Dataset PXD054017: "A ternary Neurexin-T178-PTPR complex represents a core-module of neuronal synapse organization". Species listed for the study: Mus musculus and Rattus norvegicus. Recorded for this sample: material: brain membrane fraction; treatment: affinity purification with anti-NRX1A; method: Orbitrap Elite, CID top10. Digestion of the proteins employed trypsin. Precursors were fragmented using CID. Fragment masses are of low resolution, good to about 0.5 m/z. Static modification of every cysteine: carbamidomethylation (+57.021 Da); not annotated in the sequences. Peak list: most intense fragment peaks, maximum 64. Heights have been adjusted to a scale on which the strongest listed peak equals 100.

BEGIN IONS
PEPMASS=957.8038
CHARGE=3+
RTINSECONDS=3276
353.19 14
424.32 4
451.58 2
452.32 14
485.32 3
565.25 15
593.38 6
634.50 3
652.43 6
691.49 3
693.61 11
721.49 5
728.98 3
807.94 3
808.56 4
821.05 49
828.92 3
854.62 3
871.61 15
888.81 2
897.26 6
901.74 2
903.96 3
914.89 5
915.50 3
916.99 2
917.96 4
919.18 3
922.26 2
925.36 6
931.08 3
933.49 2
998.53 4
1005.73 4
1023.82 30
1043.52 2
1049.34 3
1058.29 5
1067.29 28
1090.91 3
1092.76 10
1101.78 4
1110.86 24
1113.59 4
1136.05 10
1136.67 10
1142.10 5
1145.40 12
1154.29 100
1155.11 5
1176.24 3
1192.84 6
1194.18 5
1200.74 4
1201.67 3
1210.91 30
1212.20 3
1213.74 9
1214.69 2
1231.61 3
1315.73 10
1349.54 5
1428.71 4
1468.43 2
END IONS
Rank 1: [Gln->pyro-Glu]-QLQVISSSCGSTPSASLGRGGGGSASGPGLR
Estimated confidence: strong
Alternatives: nothing close
Calculated monoisotopic mass: 2870.3941 Da; Error: -1.6 ppm; Matched intensity: 68%; Cleavages seen: 13 of 30; Protein's organism: Rattus norvegicus; Order not fixed by the main ion series: Q1-Q3, C9-G10, P13-S14, S16-L17, G18-G20, G21-R31
Peak identities: b3 (353.19), b4 (452.32), b5 (565.25), y14²⁺ (593.38), b6 (652.43), y16²⁺ (693.61), b7-H2O (721.49), y17²⁺ (728.98), y19²⁺ (821.05), y20²⁺ (871.61), y11 (915.50), y23²⁺ (1023.82), b10 (1043.52), y24²⁺ (1067.29), y25²⁺ (1110.86), b11-NH3 (1113.59), y26-H2O²⁺ or y26-NH3²⁺ (1145.40), y26²⁺ (1154.29), y27²⁺ (1210.91), b12-H2O (1213.74), b12-H2O M+1 (1214.69), b12 (1231.61)